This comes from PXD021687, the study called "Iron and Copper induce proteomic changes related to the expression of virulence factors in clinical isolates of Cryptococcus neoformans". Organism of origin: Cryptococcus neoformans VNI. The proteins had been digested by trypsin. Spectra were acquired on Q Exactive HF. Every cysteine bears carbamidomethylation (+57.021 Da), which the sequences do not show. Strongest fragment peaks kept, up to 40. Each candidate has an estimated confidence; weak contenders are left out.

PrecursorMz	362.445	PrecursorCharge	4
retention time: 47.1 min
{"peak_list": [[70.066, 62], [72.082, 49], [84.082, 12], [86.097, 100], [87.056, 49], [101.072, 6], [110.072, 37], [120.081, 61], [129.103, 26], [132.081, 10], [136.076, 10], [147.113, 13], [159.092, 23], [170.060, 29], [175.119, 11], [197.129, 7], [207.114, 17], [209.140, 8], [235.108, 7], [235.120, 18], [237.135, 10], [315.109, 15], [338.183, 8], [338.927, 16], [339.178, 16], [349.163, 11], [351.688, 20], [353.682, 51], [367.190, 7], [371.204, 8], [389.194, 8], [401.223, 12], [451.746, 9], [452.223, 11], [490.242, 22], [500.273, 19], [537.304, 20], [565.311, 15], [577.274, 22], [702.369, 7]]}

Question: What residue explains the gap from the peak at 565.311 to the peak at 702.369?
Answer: The spacing comes out at 137.058. That corresponds to histidine (H), residue mass 137.059.

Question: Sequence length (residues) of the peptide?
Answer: Residues: 12.

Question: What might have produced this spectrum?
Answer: NPHVPTVHLNYR
Confidence: 99%
Also possible: none found

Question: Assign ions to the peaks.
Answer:
- immonium P, 70.066
- immonium V, 72.082
- immonium L/I, 86.097
- a1, 87.056
- immonium H, 110.072
- immonium Y, 136.076
- y1, 175.119
- internal-VP, 197.129
- internal-HV-CO, 209.140
- internal-PH, 235.120
- internal-HV, 237.135
- y2, 338.183
- b3, 349.163
- y5^2, 351.688
- y6^2, 401.223
- y7^2, 451.746
- y3, 452.223
- y8^2, 500.273
- y4, 565.311
- y5, 702.369

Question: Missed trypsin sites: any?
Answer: No missed cleavages.

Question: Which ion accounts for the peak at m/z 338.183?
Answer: m/z: 338.183 | Ion: y2 | Description: the last 2 residues (YR), charge 1+

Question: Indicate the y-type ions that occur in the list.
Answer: y1, y2, y3, y4, y5, y6, y7 and y8.

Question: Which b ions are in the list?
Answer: b3.